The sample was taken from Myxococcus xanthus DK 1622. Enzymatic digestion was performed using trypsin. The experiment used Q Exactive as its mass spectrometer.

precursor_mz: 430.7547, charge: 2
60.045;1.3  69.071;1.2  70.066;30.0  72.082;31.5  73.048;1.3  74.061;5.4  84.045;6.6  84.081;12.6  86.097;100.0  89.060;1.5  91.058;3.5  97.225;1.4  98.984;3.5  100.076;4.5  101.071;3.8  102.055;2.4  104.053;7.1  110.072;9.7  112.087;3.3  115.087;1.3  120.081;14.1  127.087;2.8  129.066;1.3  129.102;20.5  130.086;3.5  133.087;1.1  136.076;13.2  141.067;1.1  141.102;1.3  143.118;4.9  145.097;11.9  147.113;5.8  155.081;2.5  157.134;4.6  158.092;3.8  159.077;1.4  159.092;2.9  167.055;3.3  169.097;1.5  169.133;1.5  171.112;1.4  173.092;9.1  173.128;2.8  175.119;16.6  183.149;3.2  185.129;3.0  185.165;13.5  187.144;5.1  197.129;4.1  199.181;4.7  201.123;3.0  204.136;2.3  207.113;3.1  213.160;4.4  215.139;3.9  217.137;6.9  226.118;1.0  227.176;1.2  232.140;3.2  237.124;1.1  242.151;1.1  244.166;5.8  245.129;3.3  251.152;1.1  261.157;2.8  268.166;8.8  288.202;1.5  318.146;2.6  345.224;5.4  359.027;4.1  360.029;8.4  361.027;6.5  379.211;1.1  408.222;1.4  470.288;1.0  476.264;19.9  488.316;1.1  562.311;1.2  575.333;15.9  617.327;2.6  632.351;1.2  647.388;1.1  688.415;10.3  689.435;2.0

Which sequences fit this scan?
ATLVMLGR [secure]

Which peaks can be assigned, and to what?
- y1, 175.119
- y2, 232.140
- y3, 345.224
- y4, 476.264
- y5, 575.333
- y6, 688.415
- b2, 173.092
- y1-NH3, 158.092
- b2-H2O, 155.081
- b3-H2O, 268.166
- a2, 145.097
- internal LG-CO, 143.118
- internal LG, 171.112
- internal LV-CO, 185.165
- internal TL-CO, 187.144
- internal TL-H2O, 197.129
- internal LV, 213.160
- internal TL, 215.139
- V immonium, 72.082
- T immonium, 74.061
- L/I immonium, 86.097
- M immonium, 104.053
- R-NH3 immonium, 112.087

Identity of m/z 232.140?
Assignment for m/z 232.140: y2, i.e. the last 2 residues (GR), charge 1+.

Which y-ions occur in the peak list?
y1, y2, y3, y4, y5 and y6.

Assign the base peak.
Peak at m/z 86.097, assigned L/I immonium: the immonium ion of leucine or isoleucine.

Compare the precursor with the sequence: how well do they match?
Calculated m/z: 430.7548; error: -0.1 ppm.